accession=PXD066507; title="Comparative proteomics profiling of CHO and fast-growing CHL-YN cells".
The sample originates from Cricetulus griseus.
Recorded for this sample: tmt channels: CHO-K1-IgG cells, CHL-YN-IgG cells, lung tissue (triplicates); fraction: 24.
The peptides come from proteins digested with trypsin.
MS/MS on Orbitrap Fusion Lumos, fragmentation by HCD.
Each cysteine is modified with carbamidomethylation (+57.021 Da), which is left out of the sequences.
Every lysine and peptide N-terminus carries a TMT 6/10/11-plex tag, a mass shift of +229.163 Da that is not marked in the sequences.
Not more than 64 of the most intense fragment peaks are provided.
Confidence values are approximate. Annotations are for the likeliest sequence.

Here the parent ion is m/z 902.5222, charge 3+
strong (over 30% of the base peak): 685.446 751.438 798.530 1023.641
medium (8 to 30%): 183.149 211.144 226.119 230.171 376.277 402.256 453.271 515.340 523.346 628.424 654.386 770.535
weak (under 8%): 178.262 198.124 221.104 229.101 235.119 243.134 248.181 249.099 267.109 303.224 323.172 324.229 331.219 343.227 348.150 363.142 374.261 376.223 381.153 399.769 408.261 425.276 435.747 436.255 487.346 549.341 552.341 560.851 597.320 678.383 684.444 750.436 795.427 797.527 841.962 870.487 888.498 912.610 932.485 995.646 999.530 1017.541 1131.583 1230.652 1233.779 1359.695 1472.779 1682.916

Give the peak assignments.
y1 +K 376.277
y2 +F 523.346
y3 +M 654.386
y4 +P 751.438
y4++ 376.223
y5 +H 888.498
y6 +E 1017.541
y7 +N 1131.583
y8 +V 1230.652
y9 +E 1359.695
y10 +L 1472.779
y12 +PL 1682.916
y12++ 841.962
b1 +T 331.219
b2 +A 402.256
b3 +I 515.340
b4 +L 628.424
b5 +G 685.446
b6 +L 798.530
b8 +PQ 1023.641
b10 +PL 1233.779
y6-H2O 999.530
a1 303.224
a2 374.261
a3 487.346
a6 770.535
a8 995.646
int. LP-CO 183.149
int. PQ-CO 198.124
int. LP 211.144
int. PQ 226.119
int. PM 229.101
int. HP 235.119
int. LE 243.134
int. EH-H2O 249.099
int. EH 267.109
int. PQP 323.172
int. PLL 324.229
int. NEH-H2O 363.142
int. NEH 381.153
int. LPQP 436.255
int. PLLE 453.271
int. PQPLL 549.341
int. PLLEV 552.341
int. PQPLLE 678.383
whole tag 230.171

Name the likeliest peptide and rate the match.
TAILGLPQPLLEVNEHPMFK
Assignment confidence: confident

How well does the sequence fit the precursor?
By calculation the m/z is 902.5203, which means an error of +2.1 ppm.

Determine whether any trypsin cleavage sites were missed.
None were missed.

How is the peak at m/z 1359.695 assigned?
That peak, m/z 1359.695, is y9: the last 9 residues (EVNEHPMFK), charge 1+.

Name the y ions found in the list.
y1, y2, y3, y4, y5, y6, y7, y8, y9, y10 and y12.